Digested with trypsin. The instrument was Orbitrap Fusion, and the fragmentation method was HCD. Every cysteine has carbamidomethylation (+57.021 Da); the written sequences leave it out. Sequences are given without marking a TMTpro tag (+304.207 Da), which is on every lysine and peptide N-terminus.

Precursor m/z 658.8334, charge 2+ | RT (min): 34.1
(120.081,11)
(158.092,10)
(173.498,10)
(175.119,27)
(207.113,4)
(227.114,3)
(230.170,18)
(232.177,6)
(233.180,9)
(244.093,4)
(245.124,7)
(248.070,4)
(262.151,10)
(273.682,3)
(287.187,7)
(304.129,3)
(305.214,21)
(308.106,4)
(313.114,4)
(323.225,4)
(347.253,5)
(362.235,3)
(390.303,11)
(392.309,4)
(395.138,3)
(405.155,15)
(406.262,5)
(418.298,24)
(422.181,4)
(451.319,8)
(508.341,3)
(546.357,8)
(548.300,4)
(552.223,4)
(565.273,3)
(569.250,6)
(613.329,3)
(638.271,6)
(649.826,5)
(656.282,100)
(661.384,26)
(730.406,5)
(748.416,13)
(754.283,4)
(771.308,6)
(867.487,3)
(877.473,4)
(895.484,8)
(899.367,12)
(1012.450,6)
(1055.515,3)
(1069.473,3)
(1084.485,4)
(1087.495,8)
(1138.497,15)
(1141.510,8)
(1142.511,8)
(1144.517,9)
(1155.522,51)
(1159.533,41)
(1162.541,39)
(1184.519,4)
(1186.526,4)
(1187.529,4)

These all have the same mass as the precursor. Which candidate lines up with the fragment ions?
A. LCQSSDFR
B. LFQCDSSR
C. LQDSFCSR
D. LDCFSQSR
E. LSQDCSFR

C
The matched b and y ions number 3 for A, 5 for B, 13 for C, 5 for D and 5 for E.

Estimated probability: 99%
Fragment assignments:
- 120.081: immonium F
- 158.092: y1-NH3
- 175.119: y1
- 244.093: internal QD
- 245.124: y2-NH3
- 248.070: internal CS
- 262.151: y2
- 305.214: cleaved tag
- 308.106: internal FC
- 390.303: a1
- 395.138: internal SFC
- 405.155: y3-NH3
- 418.298: b1
- 422.181: y3
- 546.357: b2
- 552.223: y4-NH3
- 569.250: y4
- 638.271: y5-H2O
- 649.826: p-H2O^2
- 656.282: y5
- 661.384: b3
- 730.406: b4-H2O
- 748.416: b4
- 754.283: y6-NH3
- 771.308: y6
- 867.487: a5
- 877.473: b5-H2O
- 895.484: b5
- 899.367: y7
- 1055.515: b6